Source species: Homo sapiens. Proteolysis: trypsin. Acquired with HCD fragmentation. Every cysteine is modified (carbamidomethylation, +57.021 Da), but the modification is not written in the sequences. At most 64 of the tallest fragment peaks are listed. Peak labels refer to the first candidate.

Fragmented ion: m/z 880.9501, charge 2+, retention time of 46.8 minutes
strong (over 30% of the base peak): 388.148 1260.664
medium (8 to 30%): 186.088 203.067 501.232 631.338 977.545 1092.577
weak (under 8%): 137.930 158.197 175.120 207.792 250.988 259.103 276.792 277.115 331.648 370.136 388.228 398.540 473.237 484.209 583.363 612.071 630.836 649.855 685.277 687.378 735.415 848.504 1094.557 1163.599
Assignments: y1 175.120; y3 388.228; y6 735.415; y7 848.504; y8 977.545; y9 1092.577; y11 1260.664; y11^2 630.836; y12^2 687.378; b2 203.067; b4 388.148; b5 501.232; b4-18 370.136; b5-17 484.209; a5 473.237; int(GQ) 186.088
Putative IDs:
#1 SDGQIPAN[Deamidated]EIFVTNVR (firm, 99%)
Precursor mass error: +6.6 ppm
Matched intensity: 79%
Cleavages seen: 9 of 15
Neutral mass: 1759.886 Da
Residues whose order the peaks leave open: S1-D2, G3-Q4, P6-A7, F11-T13, N14-V15